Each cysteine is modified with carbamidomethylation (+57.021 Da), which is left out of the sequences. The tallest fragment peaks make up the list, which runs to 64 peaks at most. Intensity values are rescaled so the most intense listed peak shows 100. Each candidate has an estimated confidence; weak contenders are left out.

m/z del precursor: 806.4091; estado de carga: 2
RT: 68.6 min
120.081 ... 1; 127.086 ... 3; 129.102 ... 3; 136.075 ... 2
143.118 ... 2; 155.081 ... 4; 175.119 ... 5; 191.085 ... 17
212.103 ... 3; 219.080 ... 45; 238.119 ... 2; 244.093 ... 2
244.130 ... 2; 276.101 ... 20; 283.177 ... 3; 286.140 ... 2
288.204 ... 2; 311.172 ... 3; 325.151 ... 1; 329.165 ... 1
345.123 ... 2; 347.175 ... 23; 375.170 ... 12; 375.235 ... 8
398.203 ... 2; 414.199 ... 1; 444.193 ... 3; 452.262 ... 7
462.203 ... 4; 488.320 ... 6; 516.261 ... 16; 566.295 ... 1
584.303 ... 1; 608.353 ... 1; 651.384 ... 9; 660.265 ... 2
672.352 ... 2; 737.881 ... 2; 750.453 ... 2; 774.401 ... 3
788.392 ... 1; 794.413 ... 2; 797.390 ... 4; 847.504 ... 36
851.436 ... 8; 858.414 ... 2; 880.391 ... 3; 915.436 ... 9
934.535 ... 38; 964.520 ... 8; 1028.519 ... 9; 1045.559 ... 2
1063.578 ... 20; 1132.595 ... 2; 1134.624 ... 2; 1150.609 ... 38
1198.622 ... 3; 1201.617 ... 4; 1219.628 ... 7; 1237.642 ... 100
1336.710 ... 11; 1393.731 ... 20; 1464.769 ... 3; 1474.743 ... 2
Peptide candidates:
1) M[Oxidation]AGVSSESPVYLSLR [almost certain, 99%]
Modifications: oxidation on M1; Error: +3.9 ppm; Share of listed intensity explained: 80%; Bond coverage: 14 of 14; Organism: Pisum sativum; Neutral mass: 1610.804 Da; Order not fixed by the main ion series: none
Ions assigned:
- 136.075: Imm-Y
- 155.081: b2-CH4SO
- 175.119: y1
- 191.085: a2
- 212.103: b3-CH4SO
- 219.080: b2
- 244.130: GVS internal
- 276.101: b3
- 288.204: y2
- 311.172: b4-CH4SO
- 347.175: a4
- 375.170: b4
- 375.235: y3
- 398.203: b5-CH4SO
- 444.193: b5-H2O
- 462.203: b5
- 488.320: y4
- 651.384: y5
- 660.265: b7-H2O
- 750.453: y6
- 847.504: y7
- 934.535: y8
- 1045.559: y9-H2O
- 1063.578: y9
- 1132.595: y10-H2O
- 1150.609: y10
- 1219.628: y11-H2O
- 1237.642: y11
- 1336.710: y12
- 1393.731: y13
- 1464.769: y14
Another precursor seems to contribute: GLDQGILGGEGVPPM[Oxidation]R, 2+, precursor 806.41. Ions: b3 286.140, b4 414.199, y4 516.261, b6 584.303, y6 672.352, y8 858.414, y9 915.436, y10 1028.519, y12 1198.622

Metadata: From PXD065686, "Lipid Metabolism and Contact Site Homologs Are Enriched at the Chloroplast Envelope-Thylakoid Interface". Material from Lathyrus oleraceus was analysed. Experimental condition: material: chloroplast membrane fraction; extract: sucrose gradient membrane fraction, in-gel tryptic digest. Cleaved with trypsin. Which instrument? Orbitrap Eclipse.